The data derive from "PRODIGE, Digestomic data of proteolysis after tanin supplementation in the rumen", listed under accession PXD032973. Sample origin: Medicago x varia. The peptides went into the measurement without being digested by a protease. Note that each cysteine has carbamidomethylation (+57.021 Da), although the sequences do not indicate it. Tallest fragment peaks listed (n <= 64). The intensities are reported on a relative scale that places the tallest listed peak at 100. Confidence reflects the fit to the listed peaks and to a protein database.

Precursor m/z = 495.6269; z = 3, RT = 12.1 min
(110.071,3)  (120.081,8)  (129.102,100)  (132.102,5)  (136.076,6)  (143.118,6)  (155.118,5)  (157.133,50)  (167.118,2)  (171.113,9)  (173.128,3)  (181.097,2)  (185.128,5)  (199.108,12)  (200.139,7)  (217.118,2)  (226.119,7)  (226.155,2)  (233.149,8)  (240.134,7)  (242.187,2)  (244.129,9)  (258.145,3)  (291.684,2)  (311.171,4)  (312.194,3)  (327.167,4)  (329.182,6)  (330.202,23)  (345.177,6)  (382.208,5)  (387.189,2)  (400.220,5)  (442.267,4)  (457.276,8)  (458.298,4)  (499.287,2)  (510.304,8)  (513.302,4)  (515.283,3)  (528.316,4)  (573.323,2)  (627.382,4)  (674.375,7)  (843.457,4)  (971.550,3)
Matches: {"AIKEAKAVTDKPTL": "very strong"}
Modifications: none
From protein: transketolase (11424678, G7IF28)
Residues: 300-313
Observed mass: 1483.859 Da
Fragment ions:
- 157.133: a2
- 330.202: y3
- 233.149: y2
- 457.276: int(KEAK)
- 674.375: y6
- 345.177: int(TDK)
- 329.182: int(KEA)
- 400.220: int(EAKA)
- 185.128: b2
- 132.102: y1
- 442.267: b4
- 311.171: int(KEA-H2O)
- 458.298: y4
- 327.167: int(TDK-H2O)
- 513.302: b5
- 312.194: y3-H2O
- 573.323: y5
- 167.118: b2-H2O
- 387.189: int(AVTD)